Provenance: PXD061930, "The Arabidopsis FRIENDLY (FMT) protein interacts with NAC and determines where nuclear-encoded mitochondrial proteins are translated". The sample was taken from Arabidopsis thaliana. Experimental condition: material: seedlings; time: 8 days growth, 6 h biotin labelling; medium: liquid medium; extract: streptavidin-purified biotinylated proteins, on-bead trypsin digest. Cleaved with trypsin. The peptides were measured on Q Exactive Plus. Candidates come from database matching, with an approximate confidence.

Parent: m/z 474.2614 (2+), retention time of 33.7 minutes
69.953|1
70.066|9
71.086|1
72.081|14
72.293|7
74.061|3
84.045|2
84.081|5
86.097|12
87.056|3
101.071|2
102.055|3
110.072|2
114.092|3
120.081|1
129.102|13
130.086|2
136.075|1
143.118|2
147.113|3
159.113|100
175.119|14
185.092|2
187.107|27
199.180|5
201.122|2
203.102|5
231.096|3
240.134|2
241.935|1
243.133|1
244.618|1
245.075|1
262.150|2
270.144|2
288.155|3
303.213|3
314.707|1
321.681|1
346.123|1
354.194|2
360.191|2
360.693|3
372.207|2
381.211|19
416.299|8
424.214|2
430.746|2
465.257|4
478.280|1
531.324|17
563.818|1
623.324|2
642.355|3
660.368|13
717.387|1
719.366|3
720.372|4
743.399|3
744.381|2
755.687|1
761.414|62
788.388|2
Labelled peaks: 72.081 -> imm(V) | 74.061 -> imm(T) | 84.045 -> imm(E-H2O) | 84.081 -> imm(K-NH3) | 86.097 -> imm(L/I) | 102.055 -> imm(E) | 159.113 -> a2 | 175.119 -> y1 | 187.107 -> b2 | 201.122 -> int(VT) | 203.102 -> int(TE-CO) | 231.096 -> int(TE) | 245.075 -> int(ED) | 270.144 -> b3-H2O | 288.155 -> b3 | 303.213 -> y2 | 321.681 -> y5-H2O++ | 346.123 -> int(TED) | 372.207 -> y6-H2O++ | 381.211 -> y6++ | 416.299 -> y3 | 430.746 -> y7++ | 465.257 -> p-H2O++ | 531.324 -> y4 | 642.355 -> y5-H2O | 660.368 -> y5 | 743.399 -> y6-H2O | 744.381 -> y6-NH3 | 761.414 -> y6
Top candidate: SVTEDLKR
Confidence: 0.99
Could also be: -
Chemical formula: C39H70N12O15 | Mass error: -0.1 ppm | Matched intensity: 79% | Bonds covered: 7 of 7 | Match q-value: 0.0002 | Observed mass: 946.508 Da | Residues the ladder does not order: none